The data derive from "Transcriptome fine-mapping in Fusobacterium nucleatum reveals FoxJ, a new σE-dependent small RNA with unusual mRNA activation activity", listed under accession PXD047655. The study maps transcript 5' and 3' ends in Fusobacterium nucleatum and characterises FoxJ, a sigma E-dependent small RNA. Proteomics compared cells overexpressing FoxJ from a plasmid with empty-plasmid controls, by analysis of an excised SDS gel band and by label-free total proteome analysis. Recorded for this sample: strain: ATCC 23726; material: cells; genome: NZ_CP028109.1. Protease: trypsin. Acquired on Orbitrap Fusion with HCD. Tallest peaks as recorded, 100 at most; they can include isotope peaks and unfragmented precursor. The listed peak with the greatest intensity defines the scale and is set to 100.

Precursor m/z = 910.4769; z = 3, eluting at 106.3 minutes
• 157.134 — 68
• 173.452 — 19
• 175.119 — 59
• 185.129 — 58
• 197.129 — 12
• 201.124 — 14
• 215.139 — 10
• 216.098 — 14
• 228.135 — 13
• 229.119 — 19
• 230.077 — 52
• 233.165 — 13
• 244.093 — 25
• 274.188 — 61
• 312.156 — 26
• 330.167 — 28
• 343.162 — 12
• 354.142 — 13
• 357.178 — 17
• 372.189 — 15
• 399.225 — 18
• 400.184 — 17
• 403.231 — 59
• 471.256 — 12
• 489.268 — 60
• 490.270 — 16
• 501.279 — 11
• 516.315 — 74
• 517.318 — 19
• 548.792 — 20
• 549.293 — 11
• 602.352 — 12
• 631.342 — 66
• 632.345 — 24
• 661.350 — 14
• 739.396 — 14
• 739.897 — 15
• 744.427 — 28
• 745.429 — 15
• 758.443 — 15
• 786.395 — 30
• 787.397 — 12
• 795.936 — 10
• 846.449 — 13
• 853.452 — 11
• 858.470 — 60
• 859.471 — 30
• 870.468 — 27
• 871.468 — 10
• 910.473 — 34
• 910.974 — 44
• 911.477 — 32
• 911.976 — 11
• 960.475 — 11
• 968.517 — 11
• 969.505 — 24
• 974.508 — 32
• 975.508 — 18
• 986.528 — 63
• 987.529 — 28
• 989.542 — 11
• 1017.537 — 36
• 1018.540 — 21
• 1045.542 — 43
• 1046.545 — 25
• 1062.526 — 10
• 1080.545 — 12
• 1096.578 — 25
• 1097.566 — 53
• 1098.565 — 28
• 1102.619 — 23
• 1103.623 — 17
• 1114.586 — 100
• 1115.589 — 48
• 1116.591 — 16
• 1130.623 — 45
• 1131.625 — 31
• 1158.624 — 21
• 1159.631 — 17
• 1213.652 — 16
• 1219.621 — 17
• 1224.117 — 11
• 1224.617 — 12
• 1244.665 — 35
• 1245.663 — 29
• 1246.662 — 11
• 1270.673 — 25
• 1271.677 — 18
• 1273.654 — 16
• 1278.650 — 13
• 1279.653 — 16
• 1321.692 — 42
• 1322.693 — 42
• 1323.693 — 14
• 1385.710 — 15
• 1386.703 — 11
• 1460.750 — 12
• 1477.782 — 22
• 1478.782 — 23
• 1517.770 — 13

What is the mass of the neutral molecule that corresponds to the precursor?
Evaluating 3 × (m/z − 1.00728) gives 2728.409 Da.

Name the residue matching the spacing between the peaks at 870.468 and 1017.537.
The spacing comes out at 147.069. That corresponds to phenylalanine (F), residue mass 147.068.

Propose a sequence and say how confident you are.
AIVDISRDFLNTNGVQQNIDIEVR
Posterior probability: 99%

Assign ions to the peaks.
  157.134 a2
  175.119 y1
  185.129 b2
  201.124 int IS
  216.098 int NT
  228.135 int LN
  274.188 y2
  343.162 int NID
  372.189 int TNGV
  399.225 b4
  403.231 y3
  516.315 y4
  517.318 y4 isotope
  548.792 y9-H2O++
  549.293 y9-H2O++ isotope
  631.342 y5
  632.345 y5 isotope
  744.427 y6
  745.429 y6 isotope
  858.470 y7
  859.471 y7 isotope
  870.468 b8
  871.468 b8 isotope
  968.517 y8-H2O
  969.505 y8-NH3
  986.528 y8
  987.529 y8 isotope
  989.542 a9
  1017.537 b9
  1018.540 b9 isotope
  1096.578 y9-H2O
  1097.566 y9-NH3
  1098.565 y9-NH3 isotope
  1114.586 y9
  1115.589 y9 isotope
  1116.591 y9 2nd isotope
  1130.623 b10
  1131.625 b10 isotope
  1213.652 y10
  1219.621 b22-H2O++
  1244.665 b11
  1245.663 b11 isotope
  1246.662 b11 2nd isotope
  1270.673 y11
  1271.677 y11 isotope
Apparently also in the isolation window: IDTLVGC(cam)FGVGVIPTGSK (2+, m/z 910.49): b2 229.119, b3 330.167, y5 489.268, y6 602.352, y8 758.443, b10 1062.526, y13 1278.650